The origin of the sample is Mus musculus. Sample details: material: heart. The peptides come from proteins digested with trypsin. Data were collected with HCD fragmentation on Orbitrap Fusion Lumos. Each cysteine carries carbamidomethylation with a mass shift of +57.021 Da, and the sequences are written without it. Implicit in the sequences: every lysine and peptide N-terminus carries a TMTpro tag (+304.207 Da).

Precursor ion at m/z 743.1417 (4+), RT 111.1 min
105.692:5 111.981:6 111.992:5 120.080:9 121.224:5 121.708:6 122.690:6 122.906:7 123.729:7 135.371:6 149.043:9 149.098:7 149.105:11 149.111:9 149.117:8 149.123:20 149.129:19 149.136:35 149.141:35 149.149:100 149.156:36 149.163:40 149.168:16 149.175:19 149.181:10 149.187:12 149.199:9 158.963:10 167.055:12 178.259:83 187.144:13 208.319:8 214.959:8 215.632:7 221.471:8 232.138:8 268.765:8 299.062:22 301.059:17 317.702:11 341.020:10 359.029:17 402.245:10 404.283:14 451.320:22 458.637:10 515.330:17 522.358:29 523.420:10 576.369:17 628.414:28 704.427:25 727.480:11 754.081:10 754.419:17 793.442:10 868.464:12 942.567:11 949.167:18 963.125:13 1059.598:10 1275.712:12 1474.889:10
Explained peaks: 120.08: imm. F | 232.14: y2 | 402.25: y4 | 404.28: b1 | 515.33: y5 | 576.37: b3 | 628.41: y6 | 704.43: b4 | 727.48: y7 | 942.57: y9 | 1275.71: y12
Assignment: VTAQSTNSEETIEGEFNTVLLAVGR
Estimated confidence: probable, 90%
Modifications: only the fixed ones | Error: +2.1 ppm | Share of listed intensity explained: 16% | Bonds covered: 10 of 24 | From protein: Thioredoxin reductase 1, cytoplasmic (Txnrd1, Q9JMH6) | Position in protein: 383-407 | Taxon: Mus musculus | Residues the ladder does not order: T2-A3, S5-E13, G14-F16, N17-T18, A22-V23, G24-R25